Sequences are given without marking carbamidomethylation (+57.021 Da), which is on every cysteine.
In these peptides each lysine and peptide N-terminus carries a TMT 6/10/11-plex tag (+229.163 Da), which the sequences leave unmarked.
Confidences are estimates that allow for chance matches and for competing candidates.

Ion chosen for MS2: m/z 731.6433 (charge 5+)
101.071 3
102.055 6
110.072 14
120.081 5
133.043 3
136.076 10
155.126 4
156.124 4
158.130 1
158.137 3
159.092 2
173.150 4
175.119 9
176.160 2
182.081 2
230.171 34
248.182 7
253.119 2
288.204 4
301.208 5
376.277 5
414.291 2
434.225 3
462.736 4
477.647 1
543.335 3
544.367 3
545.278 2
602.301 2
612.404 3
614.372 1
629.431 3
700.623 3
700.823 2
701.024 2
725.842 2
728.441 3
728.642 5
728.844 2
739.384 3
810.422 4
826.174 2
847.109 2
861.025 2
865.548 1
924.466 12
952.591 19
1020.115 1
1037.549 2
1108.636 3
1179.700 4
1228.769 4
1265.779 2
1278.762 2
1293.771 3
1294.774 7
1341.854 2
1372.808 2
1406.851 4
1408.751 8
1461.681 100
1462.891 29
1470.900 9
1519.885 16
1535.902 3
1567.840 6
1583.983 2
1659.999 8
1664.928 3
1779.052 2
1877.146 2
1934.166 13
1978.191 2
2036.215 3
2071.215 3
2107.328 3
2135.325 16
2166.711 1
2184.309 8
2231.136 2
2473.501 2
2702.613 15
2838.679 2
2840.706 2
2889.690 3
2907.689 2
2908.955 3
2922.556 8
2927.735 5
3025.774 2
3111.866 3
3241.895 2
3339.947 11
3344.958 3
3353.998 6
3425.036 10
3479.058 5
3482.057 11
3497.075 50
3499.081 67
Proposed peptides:
1) AIEALSGKIELHGKPIEVEHSVPKR	99%
PTMs: only the fixed ones | Chemical formula: C154[13C]16H285N39[15N]4O44 | Monoisotopic mass: 3653.1804 Da | Error: -0.1 ppm | Source protein: Insulin-like growth factor 2 mRNA-binding protein 3 (IGF2BP3, O00425) | Protein positions: 53-77 | Organism: Homo sapiens
Fragment annotation: [(175.12, "y1+"), (629.43, "y3+"), (952.59, "y6+"), (1519.89, "y11+"), (1877.15, "y12+"), (1934.17, "y13+"), (2071.22, "y14+"), (2184.31, "y15+"), (2840.71, "y19+"), (2927.74, "y20+"), (3111.87, "y22+"), (3354.00, "y24+"), (301.21, "b1+"), (414.29, "b2+"), (543.34, "b3+"), (614.37, "b4+"), (1228.77, "b8+"), (1341.85, "b9+"), (1470.90, "b10+"), (1583.98, "b11+"), (861.03, "b12++"), (2135.33, "b14+"), (2702.61, "b19+"), (3025.77, "b22+"), (612.40, "y3-NH3+"), (2107.33, "a14+"), (102.06, "Imm-E"), (110.07, "Imm-H"), (230.17, "intact tag")]

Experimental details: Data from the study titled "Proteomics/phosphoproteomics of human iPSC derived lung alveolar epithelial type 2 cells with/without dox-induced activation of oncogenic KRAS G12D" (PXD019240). Taxon: Homo sapiens. Conditions of this sample: strain: iPSC line with NKX2-1 GFP and SFTPC tdTomato reporters; material: iPSC-derived alveolar epithelial type 2 cells; genotype: doxycycline-inducible KRAS G12D in AAVS1; extract: whole proteome; tmt mix: doxycycline vs vehicle. The protease here was trypsin. Spectra from Q Exactive HF-X. Multiply charged fragments may be listed at their singly charged m/z, since the data were charge-deconvoluted.